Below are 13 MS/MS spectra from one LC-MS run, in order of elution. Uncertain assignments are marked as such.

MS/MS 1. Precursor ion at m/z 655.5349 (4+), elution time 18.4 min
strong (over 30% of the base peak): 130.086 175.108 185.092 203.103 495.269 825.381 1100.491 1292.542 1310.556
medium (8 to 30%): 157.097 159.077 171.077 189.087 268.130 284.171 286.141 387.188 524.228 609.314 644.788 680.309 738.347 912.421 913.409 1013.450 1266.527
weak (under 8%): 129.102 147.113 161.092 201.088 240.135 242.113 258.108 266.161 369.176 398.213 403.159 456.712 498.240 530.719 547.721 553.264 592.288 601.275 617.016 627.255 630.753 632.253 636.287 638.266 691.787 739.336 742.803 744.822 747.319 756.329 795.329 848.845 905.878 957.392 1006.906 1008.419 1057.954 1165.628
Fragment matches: 147.113: y1 +K, 284.171: y2 +H, 398.213: y3 +N, 495.269: y4 +P, 609.314: y5 +N, 738.347: y6 +E, 825.381: y7 +S, 912.421: y8 +S, 456.712: y8^2, 1013.450: y9 +T, 1100.491: y10 +S, 601.275: y11^2 +T, 644.788: y12^2 +S, 680.309: y13^2 +A, 744.822: y14^2 +E, 848.845: y16^2 +D[Cation:Na]A, 905.878: y17^2 +N, 1006.906: y19^2 +TT, 203.103: b2 +TT, 129.102: y1-18, 130.086: y1-17, 266.161: y2-18, 592.288: y5-17, 498.240: y9-18^2, 636.287: y12-17^2, 185.092: b2-18, 286.141: b3-18, 387.188: b4-18, 175.108: a2, 159.077: AS internal, 161.092: ST-28 internal, 171.077: ST-18 internal, 189.087: ST internal, 201.088: AE internal
Proposed peptides:
- TTTTTTTTNDAEASTSTSSENPNHK with a sodium ion in place of a proton (+21.982 Da); the site is not settled (confidence 0.90)

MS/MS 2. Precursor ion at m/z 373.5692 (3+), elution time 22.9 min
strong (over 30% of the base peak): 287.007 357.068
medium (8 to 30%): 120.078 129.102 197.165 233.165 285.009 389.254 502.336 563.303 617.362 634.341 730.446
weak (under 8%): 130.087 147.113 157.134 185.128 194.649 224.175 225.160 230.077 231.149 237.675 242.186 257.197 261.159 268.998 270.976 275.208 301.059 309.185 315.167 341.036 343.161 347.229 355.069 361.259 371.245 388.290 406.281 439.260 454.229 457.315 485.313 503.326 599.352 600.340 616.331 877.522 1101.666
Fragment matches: 147.113: y1 +K, 275.208: y2 +K, 388.290: y3 +I, 194.649: y3^2, 617.362: y5 +NN[Deamidated], 309.185: y5^2, 730.446: y6 +I, 439.260: y7^2 +F, 242.186: b2 +KI, 389.254: b3 +F, 502.336: b4 +I, 129.102: y1-18, 130.087: y1-17, 257.197: y2-18, 600.340: y5-17, 224.175: b2-18, 225.160: b2-17, 371.245: b3-18, 485.313: b4-17, 599.352: b5-17, 361.259: a3, 343.161: INN[Deamidated] internal
Proposed peptides:
- KIFINN[Deamidated]IKK (confidence 0.60)
- KIFIN[Deamidated]NIKK (confidence 0.40)
Same sequence; the site is what is uncertain.
Source protein: Merozoite surface protein 1 (MSP1, Q8I0U8)

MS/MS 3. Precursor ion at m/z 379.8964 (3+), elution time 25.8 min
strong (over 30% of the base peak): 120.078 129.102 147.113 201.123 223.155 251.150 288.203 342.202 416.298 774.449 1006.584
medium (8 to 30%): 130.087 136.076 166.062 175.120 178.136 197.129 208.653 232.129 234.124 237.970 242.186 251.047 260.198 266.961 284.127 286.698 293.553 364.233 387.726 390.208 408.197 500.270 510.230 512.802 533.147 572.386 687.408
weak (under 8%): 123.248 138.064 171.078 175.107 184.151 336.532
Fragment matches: 147.113: y1 +K, 416.298: y3 +LR, 208.653: y3^2, 572.386: y5 +GV, 286.698: y5^2, 687.408: y6 +N[Deamidated], 774.449: y7 +S, 387.726: y7^2, 512.802: y9^2 +HI, 342.202: y9^3, 251.150: b2 +IH, 364.233: b3 +I, 129.102: y1-18, 130.087: y1-17, 1006.584: y9-18, 223.155: a2, 201.123: IS internal
Proposed peptides:
- IHISN[Deamidated]GVLRK (confidence 0.95)
Calculated monoisotopic mass: 1136.6666 Da | Backbone bonds with an ion: 7 of 9 | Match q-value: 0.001 | Source protein: Merozoite surface protein P38 (PFS38, Q8I423)

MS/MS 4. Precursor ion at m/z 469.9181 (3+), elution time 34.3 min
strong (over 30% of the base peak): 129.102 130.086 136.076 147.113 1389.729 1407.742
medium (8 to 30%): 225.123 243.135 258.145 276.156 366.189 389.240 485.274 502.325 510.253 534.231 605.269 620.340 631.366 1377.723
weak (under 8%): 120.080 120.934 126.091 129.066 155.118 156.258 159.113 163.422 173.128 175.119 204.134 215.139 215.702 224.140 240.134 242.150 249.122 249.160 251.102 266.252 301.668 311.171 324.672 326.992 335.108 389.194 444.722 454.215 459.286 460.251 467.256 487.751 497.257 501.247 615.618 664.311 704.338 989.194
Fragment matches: 147.113: y1 +K, 276.156: y2 +E, 389.240: y3 +L, 502.325: y4 +L, 631.366: y5 +E, 242.150: b2 +[Delta:H(2)C(2)]-SK, 485.274: b4 +KD, 324.672: b5^2 +Y, 389.194: b6^2 +E, 510.253: b8^2 +EL, 129.102: y1-18, 130.086: y1-17, 258.145: y2-18, 224.140: b2-18, 225.123: b2-17, 467.256: b4-18, 501.247: b8-18^2, 1407.742: precursor, 215.139: EL-28 internal, 243.135: EL internal, 136.076: imm Y
Proposed peptides:
- [Delta:H(2)C(2)]-SKKDYEELLEK (confidence 0.85)
- something unlisted (confidence 0.15)
Calculated monoisotopic mass: 1406.7293 Da | Backbone bonds with an ion: 8 of 10 | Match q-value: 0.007 | Source protein: Merozoite surface protein 1 (MSP1, Q8I0U8)

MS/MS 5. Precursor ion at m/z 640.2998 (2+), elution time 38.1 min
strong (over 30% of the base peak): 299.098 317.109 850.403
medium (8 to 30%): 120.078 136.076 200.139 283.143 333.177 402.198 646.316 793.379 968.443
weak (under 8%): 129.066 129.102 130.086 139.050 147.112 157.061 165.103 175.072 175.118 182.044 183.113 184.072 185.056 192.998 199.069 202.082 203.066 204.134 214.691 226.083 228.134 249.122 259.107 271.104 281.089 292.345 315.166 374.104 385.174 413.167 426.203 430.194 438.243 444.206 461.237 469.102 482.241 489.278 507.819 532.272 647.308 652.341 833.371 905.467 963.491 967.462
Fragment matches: 147.112: y1 +K, 204.134: y2 +G, 333.177: y3 +E, 461.237: y4 +Q, 532.272: y5 +A, 646.316: y6 +N, 793.379: y7 +F, 850.403: y8 +G, 963.491: y9 +I, 202.082: b2 +NS, 317.109: b3 +N[Deamidated], 430.194: b4 +I, 129.102: y1-18, 130.086: y1-17, 315.166: y3-18, 444.206: y4-17, 833.371: y8-17, 184.072: b2-18, 185.056: b2-17, 299.098: b3-18, 413.167: b4-17, 402.198: a4, 175.072: SN[Deamidated]-28 internal, 203.066: SN[Deamidated] internal
Proposed peptides:
- NSN[Deamidated]IGFNAQEGK (confidence 0.70)
- N[Deamidated]SNIGFNAQEGK (confidence 0.30)
Same sequence; the site is what is uncertain.
Source protein: Heat shock protein 60 (PF3D7_1015600, Q8IJN9)

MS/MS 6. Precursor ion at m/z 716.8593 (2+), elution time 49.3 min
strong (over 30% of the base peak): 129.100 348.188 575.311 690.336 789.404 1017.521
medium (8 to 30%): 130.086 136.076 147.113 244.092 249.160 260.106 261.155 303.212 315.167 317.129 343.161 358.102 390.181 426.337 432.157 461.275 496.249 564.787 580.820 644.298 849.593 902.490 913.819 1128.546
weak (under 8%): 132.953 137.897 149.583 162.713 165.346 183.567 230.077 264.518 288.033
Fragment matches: 147.113: y1 +K, 261.155: y2 +N, 348.188: y3 +S, 461.275: y4 +I, 575.311: y5 +N, 690.336: y6 +N[Deamidated], 789.404: y7 +V, 902.490: y8 +I, 1017.521: y9 +D, 644.298: b6, 130.086: y1-17, 1128.546: y10-17, 564.787: y10-17^2, 129.100: a2, 230.077: N[Deamidated]N internal, 244.092: QD internal, 260.106: MQ internal, 315.167: NIS internal, 317.129: GMQ internal, 343.161: N[Deamidated]NI internal, 432.157: GMQD internal
Proposed peptides:
- VGMQDIVN[Deamidated]NISNK (confidence 0.80)
- VGMQDIVNN[Deamidated]ISNK (confidence 0.20)
Same sequence; the site is what is uncertain.
Source protein: Rhoptry protein (PF3D7_1229300, Q8I5C6)

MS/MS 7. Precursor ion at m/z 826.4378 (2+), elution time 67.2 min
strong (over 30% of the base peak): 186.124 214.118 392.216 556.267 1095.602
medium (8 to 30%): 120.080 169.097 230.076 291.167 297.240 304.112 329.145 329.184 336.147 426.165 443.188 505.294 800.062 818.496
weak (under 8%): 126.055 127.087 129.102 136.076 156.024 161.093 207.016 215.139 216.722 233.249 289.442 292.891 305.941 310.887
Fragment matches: 291.167: y3 +SGK, 392.216: y4 +T, 505.294: y5 +L, 818.496: y8 +SLL, 1095.602: y10 +NY, 214.118: b2 +NV, 329.145: b3 +D, 443.188: b4 +N, 556.267: b5 +I, 129.102: y1-18, 426.165: b4-17, 186.124: a2, 215.139: LT internal, 230.076: DN internal, 136.076: imm Y
Proposed peptides:
- NVDNINYSLLLTSGK via the M+1 peak (confidence 0.99)
Calculated monoisotopic mass: 1649.8625 Da | Backbone bonds with an ion: 8 of 14 | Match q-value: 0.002 | Source protein: Rhoptry protein (PF3D7_1229300, Q8I5C6)

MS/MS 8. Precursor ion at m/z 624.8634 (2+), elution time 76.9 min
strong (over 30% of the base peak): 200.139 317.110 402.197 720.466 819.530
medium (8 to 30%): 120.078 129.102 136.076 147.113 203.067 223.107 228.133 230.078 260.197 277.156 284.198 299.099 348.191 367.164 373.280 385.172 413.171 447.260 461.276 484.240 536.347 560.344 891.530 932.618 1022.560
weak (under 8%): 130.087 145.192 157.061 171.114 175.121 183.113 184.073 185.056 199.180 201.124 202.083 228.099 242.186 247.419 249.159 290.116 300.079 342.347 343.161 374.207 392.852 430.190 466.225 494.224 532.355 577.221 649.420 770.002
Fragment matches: 147.113: y1 +K, 260.197: y2 +L, 373.280: y3 +I, 536.347: y4 +Y, 649.420: y5 +L, 720.466: y6 +A, 819.530: y7 +V, 932.618: y8 +I, 203.067: b2 +SN[Deamidated], 317.110: b3 +N, 430.190: b4 +I, 129.102: y1-18, 130.087: y1-17, 242.186: y2-18, 185.056: b2-18, 299.099: b3-18, 300.079: b3-17, 413.171: b4-17, 402.197: a4, 171.114: VA internal, 200.139: NI-28 internal, 202.083: N[Deamidated]N-28 internal, 228.133: NI internal, 230.078: N[Deamidated]N internal, 249.159: LY-28 internal, 277.156: LY internal, 284.198: IVA internal, 343.161: N[Deamidated]NI internal, 348.191: ALY internal, 447.260: VALY internal, 461.276: ALYI internal, 136.076: imm Y
Proposed peptides:
- SN[Deamidated]NIVALYILK (confidence 0.60)
- SNN[Deamidated]IVALYILK (confidence 0.40)
Same sequence; the site is what is uncertain.
Source protein: High molecular weight rhoptry protein 2 (RhopH2, C0H571)

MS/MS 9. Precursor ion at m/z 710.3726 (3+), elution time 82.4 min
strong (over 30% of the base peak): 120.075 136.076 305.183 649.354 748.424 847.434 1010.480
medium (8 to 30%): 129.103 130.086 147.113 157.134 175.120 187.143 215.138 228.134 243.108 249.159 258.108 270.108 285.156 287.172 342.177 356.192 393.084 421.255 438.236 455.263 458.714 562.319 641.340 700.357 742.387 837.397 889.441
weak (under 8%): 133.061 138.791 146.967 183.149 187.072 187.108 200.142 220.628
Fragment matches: 147.113: y1 +K, 305.183: y3 +GT, 562.319: y6 +SGI, 649.354: y7 +S, 748.424: y8 +V, 641.340: y12^2, 847.434: b7, 129.103: y1-18, 130.086: y1-17, 287.172: y3-18, 187.108: VS internal, 200.142: QV-28 internal, 228.134: QV internal, 258.108: EQ internal, 136.076: imm Y
Proposed peptides:
- LRSDLDFYLEQVSSGIGTK via the M+1 peak (confidence 0.90)
Calculated monoisotopic mass: 2127.0848 Da | Backbone bonds with an ion: 6 of 18 | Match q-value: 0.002 | Source protein: Multidrug resistance protein 1 (PF3D7_0523000, Q7K6A5)

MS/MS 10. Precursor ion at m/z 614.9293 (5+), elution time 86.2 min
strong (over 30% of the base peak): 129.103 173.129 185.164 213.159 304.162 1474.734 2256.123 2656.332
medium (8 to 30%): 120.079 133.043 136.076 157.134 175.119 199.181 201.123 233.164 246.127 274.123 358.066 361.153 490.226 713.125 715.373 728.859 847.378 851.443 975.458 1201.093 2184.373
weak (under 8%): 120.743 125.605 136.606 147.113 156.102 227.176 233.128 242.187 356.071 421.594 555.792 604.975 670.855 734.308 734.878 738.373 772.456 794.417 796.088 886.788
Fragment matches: 175.119: y1 +R, 304.162: y2 +E, 490.226: y4 +AD, 734.308: y6 +ED, 847.378: y7 +L, 1474.734: y12, 794.417: y13^2 +I, 851.443: y14^2 +N, 2256.123: y19, 213.159: b2 +VL, 728.859: y12-18^2, 185.164: a2, 173.129: LS-28 internal, 201.123: LS internal, 242.187: IK internal, 246.127: IC[Carbamidomethyl]-28 internal, 274.123: IC[Carbamidomethyl] internal, 361.153: SIC[Carbamidomethyl] internal, 133.043: imm C(cam)
Proposed peptides:
- VLSIC[Carbamidomethyl]IKPLTDQNIEELKKLEDADER via the M+1 peak (confidence 0.90)
Calculated monoisotopic mass: 3068.6064 Da | Backbone bonds with an ion: 10 of 25 | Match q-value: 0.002 | Source protein: P-type sodium-transporting ATPase4 (ATP4, A0A143ZZK9)

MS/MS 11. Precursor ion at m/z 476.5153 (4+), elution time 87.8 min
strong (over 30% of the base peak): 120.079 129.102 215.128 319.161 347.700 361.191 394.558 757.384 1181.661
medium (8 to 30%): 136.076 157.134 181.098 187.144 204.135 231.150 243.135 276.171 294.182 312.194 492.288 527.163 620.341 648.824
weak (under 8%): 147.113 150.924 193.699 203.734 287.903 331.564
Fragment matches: 147.113: y1 +K, 204.135: y2 +G, 319.161: y3 +N[Deamidated], 757.384: y6 +YFK, 492.288: y8^2 +LL, 1181.661: y10 +PT, 394.558: y10^3, 276.171: b2 +FK, 129.102: y1-18, 243.135: IE internal, 294.182: PTL-18 internal, 312.194: PTL internal, 120.079: imm F, 136.076: imm Y
Proposed peptides:
- FKIEGFPTLLYFKN[Deamidated]GK (confidence 0.90)
Calculated monoisotopic mass: 1902.0291 Da | Backbone bonds with an ion: 7 of 15 | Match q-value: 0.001 | Source protein: Thioredoxin-related protein, putative (PF3D7_1352500, Q8IDH5)

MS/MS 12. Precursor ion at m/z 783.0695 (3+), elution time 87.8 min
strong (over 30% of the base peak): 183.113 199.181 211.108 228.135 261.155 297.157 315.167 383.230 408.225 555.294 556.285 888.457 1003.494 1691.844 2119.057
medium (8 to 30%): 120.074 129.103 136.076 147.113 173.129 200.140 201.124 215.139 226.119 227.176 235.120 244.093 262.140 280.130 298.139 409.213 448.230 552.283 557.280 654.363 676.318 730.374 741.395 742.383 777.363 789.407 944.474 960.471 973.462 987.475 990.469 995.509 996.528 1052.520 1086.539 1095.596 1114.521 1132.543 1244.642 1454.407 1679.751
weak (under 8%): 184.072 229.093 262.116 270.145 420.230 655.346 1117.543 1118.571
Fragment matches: 147.113: y1 +K, 261.155: y2 +N, 408.225: y3 +F, 555.294: y4 +F, 654.363: y5 +V, 741.395: y6 +S, 888.457: y7 +F, 1003.494: y8 +N[Deamidated], 1244.642: y10 +LQ, 1691.844: y14, 960.471: y16^2 +NN, 1117.543: y19^2 +NSL, 228.135: b2 +LN, 315.167: b3 +S, 552.283: b10^2, 730.374: b13^2 +LQN[Deamidated], 129.103: y1-18, 1114.521: y9-17, 557.280: y9-18^2, 211.108: b2-17, 297.157: b3-18, 298.139: b3-17, 987.475: b9-17, 1086.539: b10-17, 200.140: a2, 173.129: SL-28 internal, 183.113: SL-18 internal, 201.124: SL internal, 229.093: NN internal, 235.120: PH internal, 244.093: QN[Deamidated] internal, 448.230: PHNV internal
Proposed peptides:
- LNSLNNPHNVLQN[Deamidated]FSVFFNK (confidence 0.99)
Calculated monoisotopic mass: 2346.1757 Da | Backbone bonds with an ion: 14 of 19 | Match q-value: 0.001 | Source protein: Merozoite surface protein 1 (MSP1, Q8I0U8)

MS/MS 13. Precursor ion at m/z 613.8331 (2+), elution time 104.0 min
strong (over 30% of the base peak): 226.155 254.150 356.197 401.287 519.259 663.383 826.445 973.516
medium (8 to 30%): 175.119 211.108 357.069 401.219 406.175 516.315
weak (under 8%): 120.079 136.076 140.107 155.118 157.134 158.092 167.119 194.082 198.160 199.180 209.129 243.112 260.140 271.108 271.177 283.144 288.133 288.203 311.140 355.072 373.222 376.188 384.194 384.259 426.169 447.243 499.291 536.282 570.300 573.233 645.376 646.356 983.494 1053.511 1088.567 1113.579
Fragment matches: 175.119: y1 +R, 288.203: y2 +L, 401.287: y3 +L, 516.315: y4 +D, 663.383: y5 +F, 826.445: y6 +Y, 973.516: y7 +F, 140.107: b1 +[Delta:H(2)C(2)]-L, 254.150: b2 +N, 401.219: b3 +F, 158.092: y1-17, 271.177: y2-17, 384.259: y3-17, 499.291: y4-17, 645.376: y5-18, 646.356: y5-17, 384.194: b3-17, 226.155: a2, 373.222: a3, 283.144: FY-28 internal, 311.140: FY internal, 376.188: FDL internal, 426.169: YFD internal, 573.233: FYFD internal, 120.079: imm F, 136.076: imm Y
Proposed peptides:
- [Delta:H(2)C(2)]-LNFYFDLLR (confidence 0.85)
- something unlisted (confidence 0.15)
Calculated monoisotopic mass: 1225.6495 Da | Backbone bonds with an ion: 8 of 8 | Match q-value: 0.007 | Source protein: Merozoite surface protein 1 (MSP1, Q8I0U8)

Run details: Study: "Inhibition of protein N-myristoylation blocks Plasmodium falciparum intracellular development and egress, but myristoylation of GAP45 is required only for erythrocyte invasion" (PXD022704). Sample from Plasmodium falciparum 3D7. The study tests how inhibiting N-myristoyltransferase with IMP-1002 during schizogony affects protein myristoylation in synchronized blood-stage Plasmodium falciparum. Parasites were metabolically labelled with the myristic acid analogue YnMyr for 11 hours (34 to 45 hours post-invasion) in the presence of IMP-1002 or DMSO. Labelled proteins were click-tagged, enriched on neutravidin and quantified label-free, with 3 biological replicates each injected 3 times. Saponin-lysed parasites; YnMyr-labelled proteins clicked to AzTB biotin, neutravidin-enriched, reduced, alkylated, on-bead trypsin digested, StageTip desalted; nanoLC C18 50 cm, Q Exactive DDA HCD, label-free quantification. Sample conditions: strain: 3D7; material: schizont-stage parasites (saponin-lysed infected erythrocytes); treatment: vehicle (DMSO); time: 11 hours labelling, 34 to 45 hours post-invasion; medium: RPMI 1640 with Albumax II; extract: YnMyr-labelled proteins, neutravidin enriched. The sample was digested using trypsin. The instrument used was Q Exactive.